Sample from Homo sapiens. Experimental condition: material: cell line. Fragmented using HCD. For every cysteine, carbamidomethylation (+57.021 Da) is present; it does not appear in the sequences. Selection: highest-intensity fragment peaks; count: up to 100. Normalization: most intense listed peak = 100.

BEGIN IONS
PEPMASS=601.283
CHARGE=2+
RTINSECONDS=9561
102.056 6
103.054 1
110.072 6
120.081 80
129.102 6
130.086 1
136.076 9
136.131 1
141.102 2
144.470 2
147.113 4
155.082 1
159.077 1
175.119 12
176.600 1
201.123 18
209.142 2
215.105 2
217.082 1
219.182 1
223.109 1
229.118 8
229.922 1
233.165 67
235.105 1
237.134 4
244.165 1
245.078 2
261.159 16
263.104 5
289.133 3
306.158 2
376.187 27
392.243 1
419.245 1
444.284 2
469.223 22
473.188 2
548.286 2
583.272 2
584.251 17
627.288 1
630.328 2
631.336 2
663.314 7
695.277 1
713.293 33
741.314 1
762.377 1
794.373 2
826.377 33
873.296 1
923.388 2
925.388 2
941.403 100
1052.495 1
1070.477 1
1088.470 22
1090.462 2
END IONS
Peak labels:
mz,ion
102.056,Imm-E
120.081,Imm-F
136.076,Imm-Y
175.119,y1
201.123,int. DI-CO
217.082,int. ED-CO
229.118,int. DI
233.165,a2
245.078,int. ED
261.159,b2
263.104,int. FD
289.133,y2-NH3
306.158,y2
376.187,b3
469.223,y3
473.188,int. DIED
584.251,y4
695.277,y5-H2O
713.293,y5
826.377,y6
923.388,y7-H2O
941.403,y7
1088.470,y8
Peptide matches: {"LFDIEDYMR": "99%"}
Mods: none
Molecular formula: C54H80N12O17S
Share of listed intensity explained: 87%
Bonds covered: 8 of 8
Source protein: Ran-binding protein 10 (RANBP10, Q6VN20)
Residues: 223-231
Neutral mass: 1200.551 Da
Order not fixed by the main ion series: none